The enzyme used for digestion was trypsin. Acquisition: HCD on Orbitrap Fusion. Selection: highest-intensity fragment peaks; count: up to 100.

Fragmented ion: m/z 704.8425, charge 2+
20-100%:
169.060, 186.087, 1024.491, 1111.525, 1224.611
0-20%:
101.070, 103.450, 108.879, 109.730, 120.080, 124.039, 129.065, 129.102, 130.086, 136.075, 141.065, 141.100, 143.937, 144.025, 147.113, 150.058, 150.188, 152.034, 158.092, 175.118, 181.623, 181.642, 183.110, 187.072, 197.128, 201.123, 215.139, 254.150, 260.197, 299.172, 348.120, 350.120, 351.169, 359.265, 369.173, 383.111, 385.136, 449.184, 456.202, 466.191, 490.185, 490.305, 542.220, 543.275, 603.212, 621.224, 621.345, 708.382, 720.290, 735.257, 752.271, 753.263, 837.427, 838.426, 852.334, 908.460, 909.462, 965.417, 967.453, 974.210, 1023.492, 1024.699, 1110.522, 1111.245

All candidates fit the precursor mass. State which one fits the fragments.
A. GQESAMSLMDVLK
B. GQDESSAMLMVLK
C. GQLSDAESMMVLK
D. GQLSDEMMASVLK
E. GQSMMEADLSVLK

The answer is C.

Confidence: 99%
Explained peaks:
ion	m/z
b_2+	186.087
b_2-NH3+	169.060
y_10+	1110.522
y_8+	908.460
y_2+	260.197
y_6+	708.382
b_3+	299.172
y_1+	147.113
y_9+	1023.492
y_7+	837.427
y_4+	490.305
y_3+	359.265
y_5+	621.345
LS internal	201.123
y_1-NH3+	130.086
y_1-H2O+	129.102
a_2+	158.092
b_4-NH3+	369.173
SMM internal	350.120
DA internal	187.072
ESM internal	348.120
immonium Q	101.070